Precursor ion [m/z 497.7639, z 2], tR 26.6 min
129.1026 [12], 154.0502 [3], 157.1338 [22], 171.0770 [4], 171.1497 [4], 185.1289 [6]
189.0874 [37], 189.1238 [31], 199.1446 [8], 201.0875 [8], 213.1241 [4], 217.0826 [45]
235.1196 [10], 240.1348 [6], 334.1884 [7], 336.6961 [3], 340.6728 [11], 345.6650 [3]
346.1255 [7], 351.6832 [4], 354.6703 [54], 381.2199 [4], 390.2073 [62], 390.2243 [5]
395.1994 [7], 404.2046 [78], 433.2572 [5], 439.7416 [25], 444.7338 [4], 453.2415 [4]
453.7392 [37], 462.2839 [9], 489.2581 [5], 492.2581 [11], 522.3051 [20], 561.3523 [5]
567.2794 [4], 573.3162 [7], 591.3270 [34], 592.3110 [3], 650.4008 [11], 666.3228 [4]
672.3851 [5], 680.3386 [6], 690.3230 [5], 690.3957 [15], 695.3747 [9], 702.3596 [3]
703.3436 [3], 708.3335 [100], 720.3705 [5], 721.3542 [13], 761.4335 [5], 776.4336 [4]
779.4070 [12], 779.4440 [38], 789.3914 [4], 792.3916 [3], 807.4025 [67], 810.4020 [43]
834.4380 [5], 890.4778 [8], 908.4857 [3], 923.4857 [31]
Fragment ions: 567.2794 y5, 695.3747 y6, 810.4020 y7, 923.4857 y8, 185.1289 b2, 776.4336 b7, 453.2415 b8^2, 201.0875 y2-18, 792.3916 y7-18, 157.1338 a2
Match: ALDKKGYEA - 0.99
Modified residues: none
Mass error: +0.1 ppm
Explained intensity: 13%
Protein's organism: Homo sapiens
Stretches of unproven order: K5-Y7
Probably mixed in: SEEKPHVVA (2+, m/z 498.26): 189.1238 y2, 217.0826 b2, 346.1255 b3, 522.3051 y5, 650.4008 y6, 708.3335 b6, 779.4440 y7, 807.4025 b7, 908.4857 y8

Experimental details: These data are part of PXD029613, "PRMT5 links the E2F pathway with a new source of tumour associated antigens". The biological source of the sample is Homo sapiens. Sample details: strain: HCT116; material: colon cancer cells. The peptides were not produced by a protease digestion step. Mass spectrometer: Orbitrap Fusion Lumos.